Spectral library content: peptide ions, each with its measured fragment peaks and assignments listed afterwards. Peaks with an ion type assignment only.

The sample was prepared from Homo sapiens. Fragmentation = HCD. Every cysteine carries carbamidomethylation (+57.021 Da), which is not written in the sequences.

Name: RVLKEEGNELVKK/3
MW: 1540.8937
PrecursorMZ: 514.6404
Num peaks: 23
129.103 999 y1-H2O
130.087 306 y1-NH3
147.114 464 y1
228.170 116 int VK
256.177 86 b2
275.209 249 y2
304.699 161 b5-H2O 2+
313.705 96 b5 2+
341.268 113 a3
369.262 395 b3
378.227 119 b6 2+
487.363 92 y4
497.358 166 b4
508.638 339 precursor-H2O 3+
508.970 425 precursor-NH3 3+
519.771 102 b9-NH3 2+
528.280 155 b9 2+
576.312 163 b10-NH3 2+
584.824 182 b10 2+
634.354 139 b11 2+
698.403 80 b12 2+
698.907 94 b12 2+ 13C
787.474 146 y7
Confidence in the match: 99%

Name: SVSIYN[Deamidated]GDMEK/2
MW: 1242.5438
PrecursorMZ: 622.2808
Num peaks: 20
102.055 80 Imm-E
129.102 114 y1-H2O
130.086 85 y1-NH3
136.076 308 Imm-Y
147.113 136 y1
159.113 999 a2
173.128 251 int SI-CO
187.108 354 b2
201.123 79 int SI
256.129 251 b3-H2O
274.139 166 b3
369.214 53 b4-H2O
407.196 94 y3
451.147 59 int YN[Deamidated]GD
579.244 177 y5
694.270 340 y6
839.321 46 y7-H2O
857.335 582 y7
970.416 88 y8
1057.451 340 y9
Confidence in the match: 99%

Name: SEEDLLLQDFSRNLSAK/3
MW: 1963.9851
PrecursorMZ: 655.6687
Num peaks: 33
102.055 130 Imm-E
120.081 198 Imm-F
129.102 198 y1-H2O
130.087 149 y1-NH3
147.113 271 y1
189.087 999 a2
199.071 76 b2-H2O
199.181 112 int LL-CO
201.123 131 y2-NH3
217.082 756 b2
218.150 130 y2
227.175 74 int LL
229.118 116 int DL
245.077 176 int ED
305.183 129 y3
342.202 95 int DLL
346.125 72 b3
358.161 187 int EDL
443.139 72 b4-H2O
461.151 146 b4
471.244 105 int EDLL
574.790 68 y10-NH3 2+
583.302 216 y10 2+
639.843 575 y11 2+
696.384 448 y12 2+
752.927 222 y13 2+
810.442 369 y14 2+
865.953 136 y15-H2O 2+
874.961 619 y15 2+
922.512 170 y8
1037.530 165 y9
1165.595 206 y10
1278.678 155 y11
Confidence in the match: 99%